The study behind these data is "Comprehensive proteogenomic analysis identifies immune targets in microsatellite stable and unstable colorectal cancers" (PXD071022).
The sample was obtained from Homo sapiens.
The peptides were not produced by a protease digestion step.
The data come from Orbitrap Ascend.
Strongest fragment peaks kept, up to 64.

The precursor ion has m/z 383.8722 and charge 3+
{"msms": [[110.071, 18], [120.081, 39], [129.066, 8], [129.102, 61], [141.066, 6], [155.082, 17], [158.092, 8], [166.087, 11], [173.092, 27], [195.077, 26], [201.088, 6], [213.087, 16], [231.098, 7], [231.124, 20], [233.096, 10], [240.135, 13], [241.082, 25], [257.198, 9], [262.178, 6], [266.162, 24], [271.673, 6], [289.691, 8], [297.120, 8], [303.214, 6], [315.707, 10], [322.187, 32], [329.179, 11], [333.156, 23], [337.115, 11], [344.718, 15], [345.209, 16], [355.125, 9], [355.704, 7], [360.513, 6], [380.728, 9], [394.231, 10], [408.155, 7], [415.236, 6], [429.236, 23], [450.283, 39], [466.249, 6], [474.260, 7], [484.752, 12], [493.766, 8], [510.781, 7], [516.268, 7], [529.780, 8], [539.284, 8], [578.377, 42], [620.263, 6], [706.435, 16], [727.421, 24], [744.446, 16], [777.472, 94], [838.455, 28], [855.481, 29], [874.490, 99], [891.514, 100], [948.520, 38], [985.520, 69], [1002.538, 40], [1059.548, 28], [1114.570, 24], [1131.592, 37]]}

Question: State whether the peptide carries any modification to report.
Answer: No, there is none to report.

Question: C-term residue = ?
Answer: Phenylalanine, i.e. F.

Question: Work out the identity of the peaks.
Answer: y1 (166.087) | y2 (322.187) | y3 (450.283) | y4 (578.377) | y4^2 (289.691) | y5 (706.435) | y6 (777.472) | y7 (891.514) | y8^2 (510.781) | y5-NH3^2 (345.209) | y6-NH3^2 (380.728) | y7-NH3 (874.490) | b2-H2O (241.082) | b3-H2O (355.125) | a2 (231.098) | internal KK (257.198) | imm(F) (120.081)

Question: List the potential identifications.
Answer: EENAQKKRF (very strong)